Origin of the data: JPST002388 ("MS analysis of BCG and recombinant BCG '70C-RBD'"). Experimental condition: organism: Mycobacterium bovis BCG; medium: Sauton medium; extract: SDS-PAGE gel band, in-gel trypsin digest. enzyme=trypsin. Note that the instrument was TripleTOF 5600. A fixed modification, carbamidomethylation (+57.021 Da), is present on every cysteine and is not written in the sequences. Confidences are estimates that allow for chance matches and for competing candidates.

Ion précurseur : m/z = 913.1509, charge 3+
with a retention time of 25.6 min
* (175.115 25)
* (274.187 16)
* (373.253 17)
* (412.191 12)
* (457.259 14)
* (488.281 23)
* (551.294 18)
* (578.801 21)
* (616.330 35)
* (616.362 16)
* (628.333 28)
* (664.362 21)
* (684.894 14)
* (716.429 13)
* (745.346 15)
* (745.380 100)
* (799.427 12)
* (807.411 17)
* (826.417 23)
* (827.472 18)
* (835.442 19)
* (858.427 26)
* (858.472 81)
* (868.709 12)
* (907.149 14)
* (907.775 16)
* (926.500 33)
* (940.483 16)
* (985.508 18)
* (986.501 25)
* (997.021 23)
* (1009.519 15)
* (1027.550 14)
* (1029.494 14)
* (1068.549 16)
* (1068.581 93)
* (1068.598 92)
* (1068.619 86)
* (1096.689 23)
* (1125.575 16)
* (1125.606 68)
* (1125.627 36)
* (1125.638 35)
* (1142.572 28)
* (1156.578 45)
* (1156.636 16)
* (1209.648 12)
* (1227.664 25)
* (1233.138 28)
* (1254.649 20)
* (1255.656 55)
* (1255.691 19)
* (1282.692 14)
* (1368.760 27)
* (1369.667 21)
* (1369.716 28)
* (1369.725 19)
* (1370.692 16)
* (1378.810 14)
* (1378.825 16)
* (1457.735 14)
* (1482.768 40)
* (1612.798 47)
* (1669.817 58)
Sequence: LIGATAHYVTEVLDEGPIIEQDVVR (prob. 0.99)
Modified residues: none; Chemical formula: C122H197N31O40; Backbone bonds with an ion: 17 of 24; Neutral mass: 2736.431 Da; Order taken from the database: L1-G3, A4-H7, Y8-V9, P17-I18
Labelled peaks: {"y1 +R": 175.115, "y2 +V": 274.187, "y3 +V": 373.253, "y4 +D": 488.281, "y5 +Q": 616.330, "y6 +E": 745.380, "y7 +I": 858.472, "y9 +PI": 1068.598, "y10 +G": 1125.627, "y11 +E": 1254.649, "y12 +D": 1369.716, "y13 +L": 1482.768, "y22(2+)": 1227.664, "b7": 664.362, "b9 +YV": 926.500, "b10 +T": 1027.550, "b11 +E": 1156.578, "b11(2+)": 578.801, "b12 +V": 1255.656, "b12(2+)": 628.333, "b13 +L": 1368.760, "b13(2+)": 684.894, "b15 +DE": 1612.798, "b16 +G": 1669.817, "b16(2+)": 835.442, "b18(2+) +PI": 940.483, "b19(2+) +I": 997.021, "b21(2+) +EQ": 1125.575, "b10-H2O": 1009.519, "b16-H2O(2+)": 826.417, "prec-H2O(3+)": 907.149}